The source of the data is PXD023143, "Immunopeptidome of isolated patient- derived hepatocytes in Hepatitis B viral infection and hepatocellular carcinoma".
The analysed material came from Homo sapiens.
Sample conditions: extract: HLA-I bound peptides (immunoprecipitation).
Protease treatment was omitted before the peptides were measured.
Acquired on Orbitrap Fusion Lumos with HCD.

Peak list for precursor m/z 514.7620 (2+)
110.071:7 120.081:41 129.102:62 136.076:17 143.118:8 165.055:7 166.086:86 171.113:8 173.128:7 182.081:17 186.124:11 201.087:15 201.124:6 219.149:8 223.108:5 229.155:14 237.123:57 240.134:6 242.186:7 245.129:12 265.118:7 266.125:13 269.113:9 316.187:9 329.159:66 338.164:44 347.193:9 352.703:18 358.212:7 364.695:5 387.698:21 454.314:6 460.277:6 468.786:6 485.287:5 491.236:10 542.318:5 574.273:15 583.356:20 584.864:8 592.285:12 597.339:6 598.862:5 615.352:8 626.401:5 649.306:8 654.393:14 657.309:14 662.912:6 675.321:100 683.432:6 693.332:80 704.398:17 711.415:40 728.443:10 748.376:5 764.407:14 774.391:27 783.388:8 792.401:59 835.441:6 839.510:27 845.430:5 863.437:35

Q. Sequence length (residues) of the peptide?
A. Residue count: 10.

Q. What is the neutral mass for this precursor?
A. It is 1027.509 Da, since (m/z − 1.00728) × 2 gives that value.

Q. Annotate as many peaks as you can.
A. 166.086 [y1 +F]; 237.123 [y2 +A]; 266.125 [b2 +HQ]; 491.236 [b5 +GPA]; 592.285 [b6 +T]; 693.332 [b7 +T]; 792.401 [b8 +V]; 863.437 [b9 +A]; 574.273 [b6-H2O]; 675.321 [b7-H2O]; 338.164 [b7-H2O^2+]; 774.391 [b8-H2O]; 387.698 [b8-H2O^2+]; 845.430 [b9-H2O]; 764.407 [a8]; 835.441 [a9]; 143.118 [int. VA-CO]; 171.113 [int. VA]; 173.128 [int. TV-CO]; 201.124 [int. TV]; 110.071 [immonium H]; 120.081 [immonium F]

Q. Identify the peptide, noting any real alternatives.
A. {"HQGPATTVAF": 0.99}
Further peaks fit a co-eluting peptide: ARLLEAGKPFIKEA, 3+, precursor 514.97. Ions: 347.193 [y3]; 454.314 [b4]; 460.277 [y4]; 583.356 [b5]; 654.393 [b6]; 704.398 [y6]; 711.415 [b7]; 839.510 [b8]